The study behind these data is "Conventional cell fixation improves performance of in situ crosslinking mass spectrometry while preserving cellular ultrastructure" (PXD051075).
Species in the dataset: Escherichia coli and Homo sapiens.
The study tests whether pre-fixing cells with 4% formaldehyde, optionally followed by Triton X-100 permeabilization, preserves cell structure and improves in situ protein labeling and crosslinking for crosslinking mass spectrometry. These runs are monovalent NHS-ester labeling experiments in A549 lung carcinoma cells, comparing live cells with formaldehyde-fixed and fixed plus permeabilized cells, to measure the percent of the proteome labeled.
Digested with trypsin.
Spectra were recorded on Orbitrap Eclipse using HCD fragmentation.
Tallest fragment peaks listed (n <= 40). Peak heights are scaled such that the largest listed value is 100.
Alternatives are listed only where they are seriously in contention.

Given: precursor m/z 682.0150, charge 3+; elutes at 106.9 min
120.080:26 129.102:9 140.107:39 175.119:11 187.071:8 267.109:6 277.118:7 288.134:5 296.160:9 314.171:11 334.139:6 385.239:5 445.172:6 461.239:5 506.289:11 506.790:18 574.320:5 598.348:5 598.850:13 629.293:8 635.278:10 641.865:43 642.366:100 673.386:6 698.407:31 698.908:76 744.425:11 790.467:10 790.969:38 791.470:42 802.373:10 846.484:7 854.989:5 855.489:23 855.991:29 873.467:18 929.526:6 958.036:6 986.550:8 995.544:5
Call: EHTSYK(+56.03)QQLEAVNEAIK
Estimated confidence: low, 40%
Precursor neutral mass: 2043.023 Da
Peaks accounted for: y5 574.320, y6 673.386, y7 744.425, y8 873.467, y9 986.550, b2 267.109, b6 802.373, y1-H2O 129.102